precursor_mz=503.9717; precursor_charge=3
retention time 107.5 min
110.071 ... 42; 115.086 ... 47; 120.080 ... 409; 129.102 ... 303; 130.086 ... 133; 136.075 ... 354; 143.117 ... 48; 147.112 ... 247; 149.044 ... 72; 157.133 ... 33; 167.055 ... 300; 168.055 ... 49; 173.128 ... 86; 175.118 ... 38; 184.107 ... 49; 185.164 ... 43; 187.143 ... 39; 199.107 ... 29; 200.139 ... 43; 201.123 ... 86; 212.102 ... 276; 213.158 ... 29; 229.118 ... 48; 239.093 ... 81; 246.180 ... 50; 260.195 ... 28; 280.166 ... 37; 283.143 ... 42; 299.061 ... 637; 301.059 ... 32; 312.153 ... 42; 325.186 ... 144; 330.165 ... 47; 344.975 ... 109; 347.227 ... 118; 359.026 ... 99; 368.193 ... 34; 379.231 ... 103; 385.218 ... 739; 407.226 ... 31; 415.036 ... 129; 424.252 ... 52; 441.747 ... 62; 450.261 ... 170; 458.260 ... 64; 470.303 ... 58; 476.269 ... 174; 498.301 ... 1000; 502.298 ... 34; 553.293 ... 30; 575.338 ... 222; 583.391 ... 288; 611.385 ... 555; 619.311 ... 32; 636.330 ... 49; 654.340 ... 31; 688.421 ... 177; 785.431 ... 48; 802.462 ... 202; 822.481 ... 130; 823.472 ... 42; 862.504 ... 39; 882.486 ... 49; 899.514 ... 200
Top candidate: RLDLIPNLVETVK - 0.99
PTMs: none
Elemental formula: C68H120N18O20
Calculated monoisotopic mass: 1508.8926 Da
Matched intensity: 66%
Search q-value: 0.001
Neutral mass: 1508.893 Da
Residues whose order the peaks leave open: R1-D3
Matched peaks: 129.10 [y1-H2O], 130.09 [y1-NH3], 147.11 [y1], 173.13 [int. TV-CO], 184.11 [b3-H2O(2+)], 185.16 [int. LV-CO], 201.12 [int. TV], 212.10 [int. PN], 213.16 [int. LV], 229.12 [int. LD], 246.18 [y2], 312.15 [int. VET-H2O], 325.19 [int. IPN], 330.17 [int. VET], 347.23 [y3], 368.19 [b3-NH3], 385.22 [b3], 424.25 [int. PNLV], 441.75 [y8-NH3(2+)], 450.26 [y8(2+)], 458.26 [y4-H2O], 470.30 [a4], 476.27 [y4], 498.30 [b4], 553.29 [int. PNLVE], 575.34 [y5], 583.39 [a5], 611.39 [b5], 654.34 [int. PNLVET], 688.42 [y6], 785.43 [y7-NH3], 802.46 [y7], 822.48 [b7], 882.49 [y8-NH3], 899.51 [y8]

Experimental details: Palaeoproteomic analysis of dental calculus from premodern commoners buried in an urban cemetery, used to identify dietary proteins and assess the accessibility of food items. Calculus from each individual was extracted separately, and EDTA and pellet fractions were analysed by LC-MS/MS alongside bone collagen stable isotope analysis. Enzymatic digestion was performed using trypsin. Fragmentation by HCD; spectra measured on Q Exactive Plus.